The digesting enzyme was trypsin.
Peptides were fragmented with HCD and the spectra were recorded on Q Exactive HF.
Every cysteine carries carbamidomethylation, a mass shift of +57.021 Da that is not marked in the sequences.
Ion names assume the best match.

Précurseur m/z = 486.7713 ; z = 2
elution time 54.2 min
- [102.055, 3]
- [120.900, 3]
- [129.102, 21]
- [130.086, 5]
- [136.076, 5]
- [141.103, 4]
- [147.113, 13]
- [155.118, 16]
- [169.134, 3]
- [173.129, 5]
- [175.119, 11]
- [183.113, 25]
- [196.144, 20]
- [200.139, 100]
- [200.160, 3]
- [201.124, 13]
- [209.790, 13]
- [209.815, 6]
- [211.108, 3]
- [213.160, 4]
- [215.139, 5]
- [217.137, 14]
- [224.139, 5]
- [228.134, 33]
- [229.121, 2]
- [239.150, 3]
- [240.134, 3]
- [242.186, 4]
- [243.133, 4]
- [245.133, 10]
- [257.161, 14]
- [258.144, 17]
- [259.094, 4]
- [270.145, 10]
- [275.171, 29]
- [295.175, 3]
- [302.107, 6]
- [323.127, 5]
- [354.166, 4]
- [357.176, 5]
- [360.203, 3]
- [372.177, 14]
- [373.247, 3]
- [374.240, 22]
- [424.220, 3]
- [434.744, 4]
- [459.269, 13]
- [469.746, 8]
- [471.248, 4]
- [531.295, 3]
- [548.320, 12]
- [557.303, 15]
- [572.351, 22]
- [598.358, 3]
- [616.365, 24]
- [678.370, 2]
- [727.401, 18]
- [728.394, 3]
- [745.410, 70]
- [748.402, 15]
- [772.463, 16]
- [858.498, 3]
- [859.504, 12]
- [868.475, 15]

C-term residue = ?
K (lysine).

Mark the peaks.
147.113: y1 | 275.171: y2 | 374.240: y3 | 616.365: y5 | 745.410: y6 | 858.498: y7 | 228.134: b2 | 357.176: b3 | 129.102: y1-H2O | 130.086: y1-NH3 | 257.161: y2-H2O | 258.144: y2-NH3 | 598.358: y5-H2O | 727.401: y6-H2O | 211.108: b2-NH3 | 200.139: a2 | 213.160: internal-IV | 215.139: internal-LE-CO | 243.133: internal-LE | 259.094: internal-EE | 354.166: internal-LEE-H2O | 372.177: internal-LEE | 471.248: internal-EEIV | 102.055: immonium E

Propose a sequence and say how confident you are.
  NLEEIVQK	very high, 99%
Another precursor seems to contribute: ISSIIVANR (2+, m/z 486.80): 175.119: y1 | 201.124: b2 | 459.269: y4 | 572.351: y5 | 772.463: y7 | 859.504: y8